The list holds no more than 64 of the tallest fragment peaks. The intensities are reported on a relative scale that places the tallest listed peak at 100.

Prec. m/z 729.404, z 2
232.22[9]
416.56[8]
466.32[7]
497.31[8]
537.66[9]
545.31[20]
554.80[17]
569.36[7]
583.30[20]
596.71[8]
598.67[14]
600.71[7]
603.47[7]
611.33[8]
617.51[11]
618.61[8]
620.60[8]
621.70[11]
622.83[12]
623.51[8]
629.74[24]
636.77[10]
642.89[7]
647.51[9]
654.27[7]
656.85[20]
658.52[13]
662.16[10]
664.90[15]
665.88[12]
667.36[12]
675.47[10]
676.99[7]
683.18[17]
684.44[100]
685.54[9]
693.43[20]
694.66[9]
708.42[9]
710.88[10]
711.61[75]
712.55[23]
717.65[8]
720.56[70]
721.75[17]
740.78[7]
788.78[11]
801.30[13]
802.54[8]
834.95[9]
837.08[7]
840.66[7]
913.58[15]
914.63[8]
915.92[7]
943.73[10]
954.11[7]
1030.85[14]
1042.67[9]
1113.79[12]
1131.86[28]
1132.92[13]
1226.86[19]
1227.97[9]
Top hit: AAAITSD(cam)ILEALGR (0.70)
Observed mass: 1456.793 Da
Fragment assignments:
232.22,y2
416.56,y4
497.31,b6-H2O
545.31,y5
658.52,y6
720.56,precursor-H2O^2
913.58,b9
914.63,b9 13C
943.73,y8
1030.85,y9
1042.67,b10
1113.79,b11
1131.86,y10
1132.92,y10 13C
1226.86,b12
1227.97,b12 13C

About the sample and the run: The analysed material came from Homo sapiens. The sample: material: carotid atherosclerotic plaque tissue; clinical group: carotid atherosclerosis; method: SDS-PAGE in-gel tryptic digest, label-free LC-MS/MS; fraction: gel band 4. The enzyme used for digestion was trypsin. Fragmented using CID. Low-resolution MS/MS; allow 0.5 m/z on fragment masses.